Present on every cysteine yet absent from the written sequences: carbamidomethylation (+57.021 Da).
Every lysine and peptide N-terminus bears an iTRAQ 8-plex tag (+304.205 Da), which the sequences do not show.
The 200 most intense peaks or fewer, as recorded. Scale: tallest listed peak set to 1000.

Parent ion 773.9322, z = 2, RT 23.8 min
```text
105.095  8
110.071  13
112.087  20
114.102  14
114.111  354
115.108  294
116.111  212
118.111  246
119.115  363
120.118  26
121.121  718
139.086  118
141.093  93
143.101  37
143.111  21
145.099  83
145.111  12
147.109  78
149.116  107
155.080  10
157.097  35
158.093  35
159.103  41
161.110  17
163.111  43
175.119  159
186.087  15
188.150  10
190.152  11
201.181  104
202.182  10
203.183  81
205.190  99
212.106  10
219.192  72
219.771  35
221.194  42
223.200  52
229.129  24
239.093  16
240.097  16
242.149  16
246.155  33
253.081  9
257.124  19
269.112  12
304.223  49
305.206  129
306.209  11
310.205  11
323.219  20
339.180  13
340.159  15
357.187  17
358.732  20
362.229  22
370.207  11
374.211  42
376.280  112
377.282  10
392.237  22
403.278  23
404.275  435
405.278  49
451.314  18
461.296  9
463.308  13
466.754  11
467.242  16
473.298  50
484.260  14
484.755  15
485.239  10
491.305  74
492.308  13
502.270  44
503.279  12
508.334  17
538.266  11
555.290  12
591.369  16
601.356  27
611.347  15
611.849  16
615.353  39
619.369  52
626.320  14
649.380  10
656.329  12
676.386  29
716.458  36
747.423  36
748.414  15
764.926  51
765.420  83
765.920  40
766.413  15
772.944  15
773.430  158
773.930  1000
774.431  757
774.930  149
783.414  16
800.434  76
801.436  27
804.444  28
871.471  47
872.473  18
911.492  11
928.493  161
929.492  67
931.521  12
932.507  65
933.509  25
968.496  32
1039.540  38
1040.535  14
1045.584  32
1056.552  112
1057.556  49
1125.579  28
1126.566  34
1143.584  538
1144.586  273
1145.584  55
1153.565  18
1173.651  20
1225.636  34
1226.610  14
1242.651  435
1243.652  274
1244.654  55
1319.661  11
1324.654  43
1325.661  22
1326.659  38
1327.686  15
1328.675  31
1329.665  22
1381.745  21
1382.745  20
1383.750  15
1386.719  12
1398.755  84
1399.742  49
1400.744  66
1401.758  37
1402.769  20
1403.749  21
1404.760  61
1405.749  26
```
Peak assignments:
* 175.12 = y_1 +R
* 246.16 = y_2 +A
* 374.21 = y_3 +Q
* 502.27 = y_4 +Q
* 615.35 = y_5 +L
* 800.43 = y_7 +GQ
* 871.47 = y_8 +A
* 928.49 = y_9 +G
* 1056.55 = y_10 +Q
* 1143.58 = y_11 +S
* 404.28 = b_1 +V
* 491.31 = b_2 +S
* 619.37 = b_3 +Q
* 676.39 = b_4 +G
* 747.42 = b_5 +A
* 804.44 = b_6 +G
* 932.51 = b_7 +Q
* 1045.58 = b_8 +L
* 1173.65 = b_9 +Q
* 158.09 = y_1-17
* 229.13 = y_2-17
* 357.19 = y_3-17
* 484.26 = y_4-18
* 485.24 = y_4-17
* 783.41 = y_7-17
* 1039.54 = y_10-17
* 1125.58 = y_11-18
* 1126.57 = y_11-17
* 473.30 = b_2-18
* 601.36 = b_3-18
* 376.28 = a_1
* 463.31 = a_2
* 591.37 = a_3
* 764.93 = p-18^2
* 765.42 = p-17^2
* 773.93 = p^2
* 186.09 = int. QG
* 242.15 = int. QL
* 257.12 = int. QQ
* 370.21 = int. QLQ
* 112.09 = imm. R-17
* 114.10 = tag reporter
* 114.11 = tag reporter
* 115.11 = tag reporter
* 116.11 = tag reporter
* 118.11 = tag reporter
* 119.12 = tag reporter
* 120.12 = tag reporter
* 121.12 = tag reporter
* 377.28 = a_1 isotope
* 405.28 = b_1 isotope
* 492.31 = b_2 isotope
* 765.92 = p-17^2 isotope
* 774.43 = p^2 isotope
* 774.93 = p^2 2nd isotope
* 801.44 = y_7 isotope
* 872.47 = y_8 isotope
* 929.49 = y_9 isotope
* 933.51 = b_7 isotope
* 1040.54 = y_10-17 isotope
* 1057.56 = y_10 isotope
* 1144.59 = y_11 isotope
* 1145.58 = y_11 2nd isotope
Shortlist:
- VSQGAGQLQQAR (prob. 99%)
PTMs: only the fixed ones
Molecular formula: C57[13C]7H111N22[15N]O21
Theoretical neutral mass: 1545.8530 Da
Precursor error: -2.0 ppm
Explained intensity: 68%
Backbone bonds with an ion: 11 of 11
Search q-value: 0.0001
Protein: Putative syntaxin-7 (C7M84_014084, A0A3R7SMV9)
Residues: 226-237
Taxon: Penaeus vannamei
Measured neutral mass: 1545.850 Da

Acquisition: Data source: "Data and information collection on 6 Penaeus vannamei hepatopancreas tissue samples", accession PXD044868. Species: Penaeus vannamei. Sample details: material: hepatopancreas; treatment: white spot syndrome virus infection; time: 12 h post infection. Protein digestion was performed with trypsin. MS used: Q Exactive HF.